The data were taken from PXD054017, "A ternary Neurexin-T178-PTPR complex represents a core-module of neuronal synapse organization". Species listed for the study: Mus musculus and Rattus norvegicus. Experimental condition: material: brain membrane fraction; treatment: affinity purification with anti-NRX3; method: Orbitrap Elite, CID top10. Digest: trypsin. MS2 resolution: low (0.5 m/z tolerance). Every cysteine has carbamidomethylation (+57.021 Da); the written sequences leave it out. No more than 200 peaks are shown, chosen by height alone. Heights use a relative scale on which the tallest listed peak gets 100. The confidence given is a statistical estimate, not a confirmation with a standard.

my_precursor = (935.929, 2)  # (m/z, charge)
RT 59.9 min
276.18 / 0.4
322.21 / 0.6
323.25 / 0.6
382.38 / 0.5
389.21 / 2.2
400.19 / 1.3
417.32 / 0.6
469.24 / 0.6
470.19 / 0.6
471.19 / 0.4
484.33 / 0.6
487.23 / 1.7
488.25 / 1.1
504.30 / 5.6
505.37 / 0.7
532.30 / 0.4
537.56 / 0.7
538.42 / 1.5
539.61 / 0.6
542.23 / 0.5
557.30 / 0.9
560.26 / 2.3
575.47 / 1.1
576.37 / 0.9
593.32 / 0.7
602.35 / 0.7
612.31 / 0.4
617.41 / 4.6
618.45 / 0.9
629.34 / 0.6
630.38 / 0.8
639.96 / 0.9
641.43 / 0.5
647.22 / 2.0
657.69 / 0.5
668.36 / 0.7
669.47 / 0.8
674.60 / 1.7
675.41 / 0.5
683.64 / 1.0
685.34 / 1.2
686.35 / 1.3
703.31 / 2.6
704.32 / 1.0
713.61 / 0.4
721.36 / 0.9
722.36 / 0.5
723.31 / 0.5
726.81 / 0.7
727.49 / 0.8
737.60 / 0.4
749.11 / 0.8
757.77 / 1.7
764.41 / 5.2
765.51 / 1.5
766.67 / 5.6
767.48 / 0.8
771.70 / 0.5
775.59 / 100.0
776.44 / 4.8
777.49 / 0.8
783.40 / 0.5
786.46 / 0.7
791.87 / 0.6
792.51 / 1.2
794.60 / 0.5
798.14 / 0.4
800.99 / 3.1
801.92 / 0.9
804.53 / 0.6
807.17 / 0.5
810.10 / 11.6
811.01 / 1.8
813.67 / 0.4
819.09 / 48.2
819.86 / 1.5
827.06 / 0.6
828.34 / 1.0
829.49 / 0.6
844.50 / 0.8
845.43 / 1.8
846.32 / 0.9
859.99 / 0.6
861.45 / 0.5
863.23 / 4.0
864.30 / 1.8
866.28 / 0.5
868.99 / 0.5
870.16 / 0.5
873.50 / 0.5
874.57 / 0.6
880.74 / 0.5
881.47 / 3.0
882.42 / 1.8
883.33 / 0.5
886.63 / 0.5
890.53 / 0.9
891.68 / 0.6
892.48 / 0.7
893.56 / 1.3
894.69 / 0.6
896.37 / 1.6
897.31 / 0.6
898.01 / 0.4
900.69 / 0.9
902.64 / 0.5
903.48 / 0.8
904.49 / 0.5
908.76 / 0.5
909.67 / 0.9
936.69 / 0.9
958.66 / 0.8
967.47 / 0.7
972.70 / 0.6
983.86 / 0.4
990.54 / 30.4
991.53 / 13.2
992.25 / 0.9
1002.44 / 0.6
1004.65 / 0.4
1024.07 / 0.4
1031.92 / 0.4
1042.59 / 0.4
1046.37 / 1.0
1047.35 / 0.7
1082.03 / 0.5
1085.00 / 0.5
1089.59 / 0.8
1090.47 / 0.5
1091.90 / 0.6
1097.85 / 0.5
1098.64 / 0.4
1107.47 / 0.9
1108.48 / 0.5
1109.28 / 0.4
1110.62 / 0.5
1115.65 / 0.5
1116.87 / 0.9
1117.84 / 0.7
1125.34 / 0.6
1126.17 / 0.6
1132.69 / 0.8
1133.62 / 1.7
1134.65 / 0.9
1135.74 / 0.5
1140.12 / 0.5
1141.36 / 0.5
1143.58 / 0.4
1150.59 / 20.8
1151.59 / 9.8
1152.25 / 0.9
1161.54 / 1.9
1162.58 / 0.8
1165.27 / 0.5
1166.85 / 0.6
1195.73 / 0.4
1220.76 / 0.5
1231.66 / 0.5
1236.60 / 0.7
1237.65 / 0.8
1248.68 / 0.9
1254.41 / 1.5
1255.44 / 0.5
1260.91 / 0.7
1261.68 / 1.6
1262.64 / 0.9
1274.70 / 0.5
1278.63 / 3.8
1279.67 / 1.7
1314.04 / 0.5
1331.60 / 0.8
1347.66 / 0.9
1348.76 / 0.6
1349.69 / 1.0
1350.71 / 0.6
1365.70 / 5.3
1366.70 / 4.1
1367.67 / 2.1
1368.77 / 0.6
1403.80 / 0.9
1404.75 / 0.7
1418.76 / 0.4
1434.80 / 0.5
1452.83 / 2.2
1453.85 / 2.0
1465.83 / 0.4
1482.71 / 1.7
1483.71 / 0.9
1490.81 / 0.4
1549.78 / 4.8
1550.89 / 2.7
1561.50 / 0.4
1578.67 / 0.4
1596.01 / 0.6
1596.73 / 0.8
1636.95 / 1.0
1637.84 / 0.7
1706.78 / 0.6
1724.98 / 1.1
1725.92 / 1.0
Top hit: SFSPSSQCPEFLDLEK (0.99)
Explained intensity: 67%
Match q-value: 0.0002
Interpreted peaks: y13 2+ at 775.59 | y14 2+ at 819.09 | y8 at 990.54 | y9 at 1150.59 | y8 M+1 at 991.53 | y14-H2O 2+ at 810.10 | y9 M+1 at 1151.59 | y4 at 504.30 | y11 at 1365.70 | y6 at 764.41 | y13 at 1549.78 | y5 at 617.41 | y11 M+1 at 1366.70 | y10 at 1278.63 | b8 at 881.47 | y13 M+1 at 1550.89 | b7-H2O at 703.31 | y12 at 1452.83 | y3 at 389.21 | b12 at 1367.67 | y12 M+1 at 1453.85 | b8 M+1 at 882.42 | y10 M+1 at 1279.67 | y6 M+1 at 765.51 | y5 M+1 at 618.45 | y4 M+1 at 505.37 | b12 M+1 at 1368.77